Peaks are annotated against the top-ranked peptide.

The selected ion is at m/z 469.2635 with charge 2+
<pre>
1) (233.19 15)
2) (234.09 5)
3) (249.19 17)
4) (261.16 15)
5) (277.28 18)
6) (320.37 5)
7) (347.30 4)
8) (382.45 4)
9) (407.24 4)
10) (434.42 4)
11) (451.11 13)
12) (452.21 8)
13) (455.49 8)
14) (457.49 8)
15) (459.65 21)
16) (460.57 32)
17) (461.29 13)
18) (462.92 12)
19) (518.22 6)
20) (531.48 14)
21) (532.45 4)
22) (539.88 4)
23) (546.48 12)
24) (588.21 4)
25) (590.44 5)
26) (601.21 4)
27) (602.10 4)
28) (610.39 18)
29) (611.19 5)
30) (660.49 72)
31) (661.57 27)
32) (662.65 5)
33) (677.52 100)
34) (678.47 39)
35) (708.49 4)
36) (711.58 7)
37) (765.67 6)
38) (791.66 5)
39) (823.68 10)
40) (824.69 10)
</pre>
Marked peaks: 233.19 -> a2 | 261.16 -> b2 | 459.65 -> y4 | 460.57 -> parent-18^2 | 546.48 -> y5 | 590.44 -> b5-17 | 660.49 -> b6-18 or y6-17 | 677.52 -> y6 | 791.66 -> b7
Interpretation: LFMSQALK - very high, 99%
Mods: none
Monoisotopic mass: 936.5103 Da
Error: +2.3 ppm
Share of listed intensity explained: 49%
Residues whose order the peaks leave open: L1-F2, Q5-L7

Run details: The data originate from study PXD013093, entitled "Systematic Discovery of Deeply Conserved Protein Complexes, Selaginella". The sample material stems from Selaginella moellendorffii. Conditions of this sample: run type: fraction series; material: green tissue; extract: native protein extract, size exclusion chromatography; fraction: SEC fraction 30. The digestion used trypsin. What were the spectra measured on? Orbitrap Fusion Lumos. Expect fragment mass errors of up to 0.5 m/z.